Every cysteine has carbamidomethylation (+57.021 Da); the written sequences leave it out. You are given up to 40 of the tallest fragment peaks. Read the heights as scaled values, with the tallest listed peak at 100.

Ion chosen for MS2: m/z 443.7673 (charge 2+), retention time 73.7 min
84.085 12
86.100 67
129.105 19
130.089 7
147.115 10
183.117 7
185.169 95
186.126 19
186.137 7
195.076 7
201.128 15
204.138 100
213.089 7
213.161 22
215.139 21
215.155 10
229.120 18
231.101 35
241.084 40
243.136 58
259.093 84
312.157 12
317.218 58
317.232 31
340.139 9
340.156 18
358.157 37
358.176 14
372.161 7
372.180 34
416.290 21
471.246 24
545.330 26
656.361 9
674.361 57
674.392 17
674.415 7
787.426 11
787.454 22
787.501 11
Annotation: 147.115 -> y1 +K, 204.138 -> y2 +G, 317.218 -> y3 +I, 416.290 -> y4 +V, 545.330 -> y5 +E, 674.361 -> y6 +E, 787.454 -> y7 +L, 213.161 -> b2 +VL, 471.246 -> b4 +EE, 186.126 -> y2-H2O, 656.361 -> y6-H2O, 372.180 -> int. LEE
Best candidate: VLEEVIGK (confident)
Mods: none | Mass error: +3.3 ppm | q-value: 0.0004 | Protein match: Putative beta-lactamase HcpD (hcpD, O24968) | Position in protein: 281-288 | Organism: Helicobacter pylori | Order not shown by the fragments: none

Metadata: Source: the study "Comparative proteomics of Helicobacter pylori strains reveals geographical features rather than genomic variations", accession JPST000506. The sample: organism: Helicobacter pylori. Digestion: trypsin.